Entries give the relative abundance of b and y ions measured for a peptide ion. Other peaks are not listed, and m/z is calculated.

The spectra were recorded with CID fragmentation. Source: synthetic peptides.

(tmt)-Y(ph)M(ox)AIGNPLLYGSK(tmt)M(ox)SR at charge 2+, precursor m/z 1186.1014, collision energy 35
473.200 13 b_1
620.235 2 b_2
691.272 5 b_3
698.895 1 y_10(2+)
755.916 1 y_11(2+)
766.444 3 y_4
784.427 14 y_12(2+)
804.356 16 b_4
853.476 4 y_5
861.378 9 b_5
876.487 5 y_14(2+)
910.498 23 y_6
950.005 1 y_15(2+)
975.421 29 b_6
982.012 4 b_13(2+)
1055.530 5 b_14(2+)
1072.474 8 b_7
1073.561 100 y_7
1099.046 11 b_15(2+)
1298.642 17 b_9
1299.729 9 y_9
1396.782 29 y_10
1461.705 17 b_10
1510.825 6 y_11
1518.727 1 b_11
1567.846 22 y_12
1680.930 3 y_13
1751.968 4 y_14
1899.003 6 y_15

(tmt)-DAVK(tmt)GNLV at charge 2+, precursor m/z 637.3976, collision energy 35
231.170 1 y_2
345.197 32 b_1
416.234 15 b_2
436.784 25 b_4(2+)
465.303 12 y_7(2+)
515.303 17 b_3
522.316 100 b_6(2+)
578.858 83 b_7(2+)
759.493 24 y_5
858.561 12 y_6
872.561 2 b_4
929.582 38 b_5
1043.625 2 b_6

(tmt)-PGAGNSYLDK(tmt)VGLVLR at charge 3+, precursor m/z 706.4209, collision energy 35
288.203 1 y_2
328.726 2 y_6(2+)
384.244 3 b_2
387.271 3 y_3
455.282 4 b_3
500.355 1 y_4
507.355 100 y_7(2+)
512.303 2 b_4
557.377 9 y_5
564.869 10 y_8(2+)
621.411 6 y_9(2+)
626.346 5 b_5
656.445 7 y_6
713.378 4 b_6
731.409 14 b_10(2+)
746.458 6 y_11(2+)
780.943 16 b_11(2+)
803.480 5 y_12(2+)
809.454 14 b_12(2+)
831.991 7 y_13(2+)
865.996 23 b_13(2+)
867.509 9 y_14(2+)
876.441 7 b_7
896.020 7 y_15(2+)
915.530 30 b_14(2+)
972.072 49 b_15(2+)
989.525 3 b_8
1013.703 5 y_7
1104.552 29 b_9
1128.730 3 y_8
1241.814 1 y_9

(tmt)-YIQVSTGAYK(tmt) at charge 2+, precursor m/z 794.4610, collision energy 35
376.276 27 y_1
393.234 59 b_1
477.777 1 y_7(2+)
506.318 44 b_2
539.339 30 y_2
610.376 12 y_3
634.376 90 b_3
667.398 36 y_4
733.445 53 b_4
768.445 32 y_5
820.477 21 b_5
855.477 100 y_6
921.524 9 b_6
954.546 52 y_7
978.546 11 b_7
1049.583 21 b_8
1082.604 47 y_8
1195.688 41 y_9
1212.646 15 b_9

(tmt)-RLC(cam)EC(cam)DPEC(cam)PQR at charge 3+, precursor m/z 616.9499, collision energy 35
386.271 2 b_1
393.682 3 y_6(2+)
394.718 2 b_4(2+)
400.230 2 y_3
474.733 2 b_5(2+)
532.247 100 b_6(2+)
560.261 9 y_4
580.773 2 b_7(2+)
595.732 10 y_9(2+)
645.294 6 b_8(2+)
725.310 5 b_9(2+)
773.836 3 b_10(2+)
786.356 52 y_6
788.429 4 b_4
837.865 6 b_11(2+)
901.383 1 y_7
1063.486 2 b_6